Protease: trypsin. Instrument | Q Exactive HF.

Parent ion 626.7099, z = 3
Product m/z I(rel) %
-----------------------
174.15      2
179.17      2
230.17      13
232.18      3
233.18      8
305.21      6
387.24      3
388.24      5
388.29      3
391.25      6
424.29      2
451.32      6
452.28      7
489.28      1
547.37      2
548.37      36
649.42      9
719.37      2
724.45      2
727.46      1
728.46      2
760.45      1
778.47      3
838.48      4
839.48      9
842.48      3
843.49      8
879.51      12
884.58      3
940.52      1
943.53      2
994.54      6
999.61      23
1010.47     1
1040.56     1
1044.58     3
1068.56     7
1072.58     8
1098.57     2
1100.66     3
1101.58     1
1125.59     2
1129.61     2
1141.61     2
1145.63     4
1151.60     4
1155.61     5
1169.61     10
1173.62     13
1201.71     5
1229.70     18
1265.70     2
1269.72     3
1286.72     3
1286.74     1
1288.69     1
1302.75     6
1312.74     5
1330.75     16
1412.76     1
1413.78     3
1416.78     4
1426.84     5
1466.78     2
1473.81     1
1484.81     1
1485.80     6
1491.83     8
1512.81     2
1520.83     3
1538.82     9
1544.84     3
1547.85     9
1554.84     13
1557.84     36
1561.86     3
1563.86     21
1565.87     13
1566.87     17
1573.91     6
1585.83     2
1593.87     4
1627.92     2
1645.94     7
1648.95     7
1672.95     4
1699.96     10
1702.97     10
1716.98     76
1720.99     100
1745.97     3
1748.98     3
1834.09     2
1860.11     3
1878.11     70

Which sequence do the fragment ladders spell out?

Taking the precursor at m/z 626.7099 with its charge of 3+, we get a neutral mass of 1877.108 Da.

Series: y; read from: C-terminus; start: water plus a proton (19.018):
y1 451.32: +432.30 = K(+304.21)
y2 548.37: +97.05 = P
y3 649.42: +101.05 = T
y4 778.47: +129.05 = E
y5 879.51: +101.04 = T
y6 994.54: +115.03 = D
y7 1426.84: +432.30 = K(+304.21)
From the end of the y ladder to the whole peptide (MH+): 451.28 = F with the terminal +304.21

b series (read from the N-terminus; start 1.007, a proton):
b1 452.28: +451.27 = F with the terminal +304.21
b2 884.58: +432.30 = K(+304.21)
b3 999.61: +115.03 = D
b4 1100.66: +101.05 = T
b5 1229.70: +129.04 = E
b6 1330.75: +101.05 = T
Going from the last b ion to the whole peptide (MH+ minus water): 529.35 = possibly K(+304.21) + P (order not shown)

The match is the peptide [+304.2071]-FK[+304.2071]DTETPK[+304.2071]. Its calculated mass is 1877.108 Da.

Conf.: 0.99
Explained peaks: 305.21 whole tag, 424.29 a1, 451.32 y1, 452.28 b1, 548.37 y2, 649.42 y3, 760.45 y4-H2O, 778.47 y4, 879.51 y5, 884.58 b2, 994.54 y6, 999.61 b3, 1100.66 b4, 1201.71 a5, 1229.70 b5, 1302.75 a6, 1312.74 b6-H2O, 1330.75 b6, 1426.84 y7, 1878.11 prec